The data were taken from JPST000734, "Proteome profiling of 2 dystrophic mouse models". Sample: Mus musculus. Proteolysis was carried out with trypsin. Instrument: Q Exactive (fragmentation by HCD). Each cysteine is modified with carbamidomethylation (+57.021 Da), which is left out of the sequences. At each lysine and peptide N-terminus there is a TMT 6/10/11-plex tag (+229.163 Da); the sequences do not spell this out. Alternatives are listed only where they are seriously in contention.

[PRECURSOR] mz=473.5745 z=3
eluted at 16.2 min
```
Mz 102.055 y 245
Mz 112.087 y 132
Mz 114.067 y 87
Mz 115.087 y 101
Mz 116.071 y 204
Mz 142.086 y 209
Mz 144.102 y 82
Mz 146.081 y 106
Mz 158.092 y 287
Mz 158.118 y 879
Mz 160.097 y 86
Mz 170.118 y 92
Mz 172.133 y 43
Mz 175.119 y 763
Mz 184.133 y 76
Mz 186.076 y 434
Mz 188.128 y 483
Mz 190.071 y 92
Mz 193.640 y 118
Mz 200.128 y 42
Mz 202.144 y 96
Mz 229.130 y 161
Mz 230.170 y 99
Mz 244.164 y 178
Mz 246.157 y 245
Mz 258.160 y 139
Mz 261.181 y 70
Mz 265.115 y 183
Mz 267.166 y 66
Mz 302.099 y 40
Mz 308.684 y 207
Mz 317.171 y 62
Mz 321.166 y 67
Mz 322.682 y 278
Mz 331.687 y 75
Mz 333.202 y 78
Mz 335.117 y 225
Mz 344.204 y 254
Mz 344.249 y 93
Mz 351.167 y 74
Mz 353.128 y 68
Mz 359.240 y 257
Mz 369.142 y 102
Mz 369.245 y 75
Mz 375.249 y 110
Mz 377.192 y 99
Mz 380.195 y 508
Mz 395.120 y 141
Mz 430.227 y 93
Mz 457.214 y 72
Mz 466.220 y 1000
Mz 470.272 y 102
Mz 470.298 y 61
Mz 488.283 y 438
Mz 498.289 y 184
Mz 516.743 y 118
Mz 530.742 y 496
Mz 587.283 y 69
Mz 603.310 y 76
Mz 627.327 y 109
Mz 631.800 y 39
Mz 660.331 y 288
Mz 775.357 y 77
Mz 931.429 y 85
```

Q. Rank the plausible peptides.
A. REEDGDELAR (99%)

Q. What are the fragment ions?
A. b6^2+ 466.220, y1 175.119, b4^2+ 380.195, b7^2+ 530.742, y4 488.283, y6 660.331, y1-NH3 158.092, b3^2+ 322.682, y3 359.240, imm. E 102.055, y2 246.157, b2-NH3 498.289, y2-NH3 229.130, b2^2+ 258.160, imm. R-NH3 112.087, b1^2+ 193.640, b3-NH3 627.327, y4-H2O 470.272, cleaved tag 230.170, b6 931.429, y7 775.357, y5 603.310, b6-H2O^2+ 457.214, b8^2+ 587.283, int(EDG) 302.099

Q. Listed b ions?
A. b1, b2, b3, b4, b6, b7 and b8.

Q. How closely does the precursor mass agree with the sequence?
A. Taking 473.5740 as the calculated m/z, the error equals +1.2 ppm.

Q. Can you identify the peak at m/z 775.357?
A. Ion: y7. m/z: 775.357. Corresponds to the last 7 residues (DGDELAR), charge 1+.